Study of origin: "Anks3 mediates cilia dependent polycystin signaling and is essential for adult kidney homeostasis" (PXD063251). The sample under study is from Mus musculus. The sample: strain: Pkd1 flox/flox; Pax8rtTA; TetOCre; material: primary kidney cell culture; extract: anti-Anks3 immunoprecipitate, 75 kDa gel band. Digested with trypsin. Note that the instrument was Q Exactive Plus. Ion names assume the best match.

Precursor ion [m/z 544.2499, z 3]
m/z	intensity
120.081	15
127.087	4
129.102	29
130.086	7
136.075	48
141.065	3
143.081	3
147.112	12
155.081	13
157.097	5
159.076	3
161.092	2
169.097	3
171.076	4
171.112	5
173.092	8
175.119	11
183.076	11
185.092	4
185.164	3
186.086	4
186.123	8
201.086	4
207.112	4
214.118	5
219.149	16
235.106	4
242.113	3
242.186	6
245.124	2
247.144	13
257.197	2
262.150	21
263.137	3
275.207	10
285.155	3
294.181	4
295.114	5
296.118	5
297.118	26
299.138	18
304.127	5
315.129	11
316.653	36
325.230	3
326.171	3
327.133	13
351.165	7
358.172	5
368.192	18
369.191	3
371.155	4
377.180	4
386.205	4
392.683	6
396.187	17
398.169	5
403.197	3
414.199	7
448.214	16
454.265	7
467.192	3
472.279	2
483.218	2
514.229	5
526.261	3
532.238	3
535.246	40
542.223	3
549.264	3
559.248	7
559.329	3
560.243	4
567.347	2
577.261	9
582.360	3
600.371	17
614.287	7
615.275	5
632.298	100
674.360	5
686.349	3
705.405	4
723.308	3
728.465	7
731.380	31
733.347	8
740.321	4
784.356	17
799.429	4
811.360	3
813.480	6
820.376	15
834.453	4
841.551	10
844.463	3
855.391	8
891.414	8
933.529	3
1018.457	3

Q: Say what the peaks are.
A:
136.075  imm. Y
141.065  int(AS-H2O)
157.097  int(PS-CO)
159.076  int(AS)
173.092  a2
175.119  y1
183.076  b2-H2O
185.092  int(PS)
186.086  int(AN)
186.123  int(NV-CO)
201.086  b2
207.112  int(YA-CO)
214.118  int(NV)
235.106  int(YA)
242.113  int(PSG)
245.124  y2-NH3
262.150  y2
263.137  int(VY)
285.155  int(ANV)
297.118  b3-H2O
299.138  int(YY-CO)
315.129  b3
316.653  y6 2+
327.133  int(YY)
358.172  y7-H2O 2+
371.155  int(PSGE)
377.180  int(NVY)
386.205  a4
396.187  b4-H2O
398.169  int(YYA)
414.199  b4
448.214  y4
535.246  y5
549.264  a5
559.248  b5-H2O
577.261  b5
614.287  y6-H2O
615.275  y6-NH3
632.298  y6
733.347  y7
740.321  b6
811.360  b7
820.376  y8
891.414  y9

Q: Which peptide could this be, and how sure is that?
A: EANVYYASTPSGESR (prob. 99%)
Probably co-isolated: FVIKPIDKK, 2+, precursor 544.35. Ions: y1 147.112, b2 247.144, y2 275.207, y5 600.371, y6 728.465, b7 813.480, y7 841.551